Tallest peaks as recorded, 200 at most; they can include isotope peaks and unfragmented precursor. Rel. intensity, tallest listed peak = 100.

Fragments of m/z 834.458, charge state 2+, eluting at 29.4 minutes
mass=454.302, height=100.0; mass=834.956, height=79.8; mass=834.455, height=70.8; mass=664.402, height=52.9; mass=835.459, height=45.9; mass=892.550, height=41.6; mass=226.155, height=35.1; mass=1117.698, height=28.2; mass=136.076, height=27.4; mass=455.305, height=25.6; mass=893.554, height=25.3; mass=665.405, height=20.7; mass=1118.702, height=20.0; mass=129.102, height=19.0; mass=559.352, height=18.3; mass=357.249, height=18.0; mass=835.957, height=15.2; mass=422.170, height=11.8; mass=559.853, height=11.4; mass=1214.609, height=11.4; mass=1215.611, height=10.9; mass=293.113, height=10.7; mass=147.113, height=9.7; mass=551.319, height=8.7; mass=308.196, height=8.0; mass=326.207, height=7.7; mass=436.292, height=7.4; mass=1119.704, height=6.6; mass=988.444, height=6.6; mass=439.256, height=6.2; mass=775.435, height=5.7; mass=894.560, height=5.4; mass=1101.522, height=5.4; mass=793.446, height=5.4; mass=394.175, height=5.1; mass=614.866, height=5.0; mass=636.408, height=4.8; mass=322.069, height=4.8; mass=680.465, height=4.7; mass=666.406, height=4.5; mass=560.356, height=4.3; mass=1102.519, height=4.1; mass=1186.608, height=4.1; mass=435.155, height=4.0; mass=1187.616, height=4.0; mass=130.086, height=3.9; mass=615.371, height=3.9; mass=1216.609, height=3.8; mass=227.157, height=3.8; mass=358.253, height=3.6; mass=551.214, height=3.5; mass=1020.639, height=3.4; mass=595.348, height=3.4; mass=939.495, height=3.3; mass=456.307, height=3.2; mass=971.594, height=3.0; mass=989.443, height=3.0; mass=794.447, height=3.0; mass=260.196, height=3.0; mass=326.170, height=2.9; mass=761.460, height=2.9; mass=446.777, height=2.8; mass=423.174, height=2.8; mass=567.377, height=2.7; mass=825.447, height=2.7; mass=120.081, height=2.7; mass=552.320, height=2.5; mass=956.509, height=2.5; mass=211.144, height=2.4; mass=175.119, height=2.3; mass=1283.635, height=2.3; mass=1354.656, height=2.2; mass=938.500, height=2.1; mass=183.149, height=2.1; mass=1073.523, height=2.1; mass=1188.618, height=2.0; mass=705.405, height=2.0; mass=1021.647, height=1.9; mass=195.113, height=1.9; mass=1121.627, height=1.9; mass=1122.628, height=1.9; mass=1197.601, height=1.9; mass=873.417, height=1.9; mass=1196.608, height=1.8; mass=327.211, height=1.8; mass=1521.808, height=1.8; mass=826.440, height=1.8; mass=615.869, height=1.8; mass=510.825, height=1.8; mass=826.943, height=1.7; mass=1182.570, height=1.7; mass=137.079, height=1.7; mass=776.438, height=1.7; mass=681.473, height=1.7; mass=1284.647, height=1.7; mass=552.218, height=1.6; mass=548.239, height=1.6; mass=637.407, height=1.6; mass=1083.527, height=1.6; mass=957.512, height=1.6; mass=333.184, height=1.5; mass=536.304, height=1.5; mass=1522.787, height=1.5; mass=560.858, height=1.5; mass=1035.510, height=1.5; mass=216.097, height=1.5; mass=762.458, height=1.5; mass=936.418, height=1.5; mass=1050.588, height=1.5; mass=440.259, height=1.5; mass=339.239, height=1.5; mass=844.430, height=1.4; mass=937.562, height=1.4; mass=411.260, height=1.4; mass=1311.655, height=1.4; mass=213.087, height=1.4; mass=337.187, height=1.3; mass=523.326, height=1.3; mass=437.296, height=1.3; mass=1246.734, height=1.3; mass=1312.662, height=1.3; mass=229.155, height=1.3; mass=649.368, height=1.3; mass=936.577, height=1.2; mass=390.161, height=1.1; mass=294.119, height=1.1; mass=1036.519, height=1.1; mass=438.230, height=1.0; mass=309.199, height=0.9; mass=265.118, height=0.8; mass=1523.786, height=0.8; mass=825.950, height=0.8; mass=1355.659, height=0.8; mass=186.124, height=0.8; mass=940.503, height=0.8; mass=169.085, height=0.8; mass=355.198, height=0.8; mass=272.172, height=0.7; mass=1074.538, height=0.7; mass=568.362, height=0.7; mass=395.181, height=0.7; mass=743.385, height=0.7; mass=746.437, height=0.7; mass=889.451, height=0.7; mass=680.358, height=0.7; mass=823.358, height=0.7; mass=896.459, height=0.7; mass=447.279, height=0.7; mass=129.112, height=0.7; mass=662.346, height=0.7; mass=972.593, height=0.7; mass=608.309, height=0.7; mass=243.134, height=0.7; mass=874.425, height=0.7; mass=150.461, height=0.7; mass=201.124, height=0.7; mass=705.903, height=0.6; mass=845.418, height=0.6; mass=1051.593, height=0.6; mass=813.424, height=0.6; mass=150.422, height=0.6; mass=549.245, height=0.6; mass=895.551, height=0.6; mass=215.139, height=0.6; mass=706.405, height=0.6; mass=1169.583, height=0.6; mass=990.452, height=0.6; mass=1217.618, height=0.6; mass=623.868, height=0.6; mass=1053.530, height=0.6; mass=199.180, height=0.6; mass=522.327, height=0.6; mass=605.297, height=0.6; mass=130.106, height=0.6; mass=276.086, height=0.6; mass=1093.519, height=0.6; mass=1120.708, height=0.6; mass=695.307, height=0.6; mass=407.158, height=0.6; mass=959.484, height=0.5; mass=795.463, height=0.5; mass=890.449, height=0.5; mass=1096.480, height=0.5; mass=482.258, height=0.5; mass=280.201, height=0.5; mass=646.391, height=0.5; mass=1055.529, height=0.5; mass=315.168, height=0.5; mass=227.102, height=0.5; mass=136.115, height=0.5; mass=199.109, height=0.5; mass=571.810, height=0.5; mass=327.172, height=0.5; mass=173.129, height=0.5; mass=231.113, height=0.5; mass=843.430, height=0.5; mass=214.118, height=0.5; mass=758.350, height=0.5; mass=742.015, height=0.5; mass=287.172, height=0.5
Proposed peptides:
1) [Gln->pyro-Glu]-QFYEPKPDLLPPLK 99%
PTMs: cyclisation to pyroglutamate on the N-terminus
Formula: C82H122N16O21
Share of listed intensity explained: 87%
Backbone bonds with an ion: 12 of 13
Order taken from the database: Q1-F2
Ion assignments:
y1 +K	147.113
y2 +L	260.196
y3 +P	357.249
y4 +P	454.302
y6 +LL	680.465
y8 +PD	892.550
y8^2+	446.777
y9 +K	1020.639
y9^2+	510.825
y10 +P	1117.698
y10^2+	559.352
y11 +E	1246.734
y11^2+	623.868
y12^2+ +Y	705.405
b3 +[Gln->pyro-Glu]-QFY	422.170
b4 +E	551.214
b7 +PKP	873.417
b8 +D	988.444
b9 +L	1101.522
b10 +L	1214.609
b11 +P	1311.655
b13 +PL	1521.808
y1-H2O	129.102
y1-NH3	130.086
y3-H2O	339.239
y4-H2O	436.292
y11-H2O^2+	614.866
b6-H2O	758.350
b10-H2O	1196.608
a2	231.113
a3	394.175
a7	845.418
a9	1073.523
a10	1186.608
prec-H2O^2+	825.447
prec^2+	834.455
internal LP-CO	183.149
internal PP	195.113
internal EP-CO	199.109
internal LP	211.144
internal PD	213.087
internal PK	226.155
internal EP	227.102
internal YE-CO	265.118
internal YE	293.113
internal LPP	308.196
internal PDL	326.170
internal EPK-H2O	337.187
internal EPK	355.198
internal PKPD	438.230
internal PDLL	439.256
internal PDLLP	536.304
internal PKPDL	551.319
internal PKPDLL	664.402
imm F	120.081
imm Y	136.076
y1-H2O iso1	130.106
imm Y iso1	137.079
internal PK iso1	227.157
internal YE iso1	294.119
internal LPP iso1	309.199
internal PDL iso1	327.172
y3 iso1	358.253
a3 iso1	395.181
b3 iso1	423.174
y4-H2O iso1	437.296
internal PDLL iso1	440.259
y8^2+ iso1	447.279
y4 iso1	455.305
y4 iso2	456.307
b4 iso1	552.218
internal PKPDL iso1	552.320
y10^2+ iso1	559.853
y10^2+ iso2	560.356
y10^2+ iso3	560.858
y11-H2O^2+ iso1	615.371
y11-H2O^2+ iso2	615.869
internal PKPDLL iso1	665.405
internal PKPDLL iso2	666.406
y6 iso1	681.473
y12^2+ iso1	705.903
y12^2+ iso2	706.405
prec-H2O^2+ iso1	825.950
prec^2+ iso1	834.956
prec^2+ iso2	835.459
prec^2+ iso3	835.957
b7 iso1	874.425
y8 iso1	893.554
y8 iso2	894.560
b8 iso1	989.443
b8 iso2	990.452
y9 iso1	1021.647
b9 iso1	1102.519
y10 iso1	1118.702
y10 iso2	1119.704
y10 iso3	1120.708
a10 iso1	1187.616
a10 iso2	1188.618
b10-H2O iso1	1197.601
b10 iso1	1215.611
b10 iso2	1216.609
b10 iso3	1217.618
b11 iso1	1312.662

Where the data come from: The sample was taken from Homo sapiens. Sample details: run type: fraction series; strain: HEK293; material: cells; fraction: 07. Protein cleavage by trypsin. Frag. method: HCD.